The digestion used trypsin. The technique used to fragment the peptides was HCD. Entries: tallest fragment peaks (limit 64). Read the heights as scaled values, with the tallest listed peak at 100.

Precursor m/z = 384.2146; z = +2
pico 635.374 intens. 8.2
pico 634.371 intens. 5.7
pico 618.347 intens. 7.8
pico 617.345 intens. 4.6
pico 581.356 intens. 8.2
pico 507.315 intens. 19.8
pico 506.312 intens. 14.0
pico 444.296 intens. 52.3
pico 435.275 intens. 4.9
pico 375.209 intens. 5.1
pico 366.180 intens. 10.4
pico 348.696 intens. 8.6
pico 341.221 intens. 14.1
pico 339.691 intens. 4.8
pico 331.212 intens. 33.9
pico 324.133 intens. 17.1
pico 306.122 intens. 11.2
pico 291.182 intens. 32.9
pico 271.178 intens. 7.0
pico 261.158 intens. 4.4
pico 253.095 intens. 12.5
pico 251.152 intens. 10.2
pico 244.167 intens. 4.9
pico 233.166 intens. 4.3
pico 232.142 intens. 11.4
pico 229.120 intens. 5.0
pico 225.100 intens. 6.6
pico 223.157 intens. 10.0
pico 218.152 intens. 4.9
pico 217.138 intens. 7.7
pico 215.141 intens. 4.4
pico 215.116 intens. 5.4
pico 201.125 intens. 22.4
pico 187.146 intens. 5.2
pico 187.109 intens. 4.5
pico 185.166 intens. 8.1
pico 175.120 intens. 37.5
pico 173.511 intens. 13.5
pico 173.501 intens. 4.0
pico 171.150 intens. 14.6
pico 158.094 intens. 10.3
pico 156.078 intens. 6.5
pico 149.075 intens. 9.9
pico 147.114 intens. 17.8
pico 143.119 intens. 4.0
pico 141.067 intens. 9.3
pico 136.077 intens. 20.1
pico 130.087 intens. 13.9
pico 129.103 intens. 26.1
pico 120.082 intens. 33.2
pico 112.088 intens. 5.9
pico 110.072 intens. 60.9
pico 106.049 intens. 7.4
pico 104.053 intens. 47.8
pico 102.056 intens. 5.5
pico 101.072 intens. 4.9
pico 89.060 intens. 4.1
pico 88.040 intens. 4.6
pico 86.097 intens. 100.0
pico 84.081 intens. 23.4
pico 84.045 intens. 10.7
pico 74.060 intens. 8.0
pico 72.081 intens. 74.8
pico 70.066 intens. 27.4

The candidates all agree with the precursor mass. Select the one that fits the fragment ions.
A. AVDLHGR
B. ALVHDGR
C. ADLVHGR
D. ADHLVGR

D, ADHLVGR.

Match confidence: high, 99%
Peak annotations:
ion	m/z
imm V	72.081
imm L/I	86.097
imm D	88.040
imm H	110.072
imm R-NH3	112.088
y1-NH3	158.094
y1	175.120
y2-NH3	215.116
int. HL-CO	223.157
int. DH-CO	225.100
y2	232.142
int. HL	251.152
int. DH	253.095
y5++	291.182
b3-H2O	306.122
b3	324.133
y3	331.212
y6-H2O++	339.691
y6++	348.696
int. DHL	366.180
parent-H2O++	375.209
y4	444.296
y5	581.356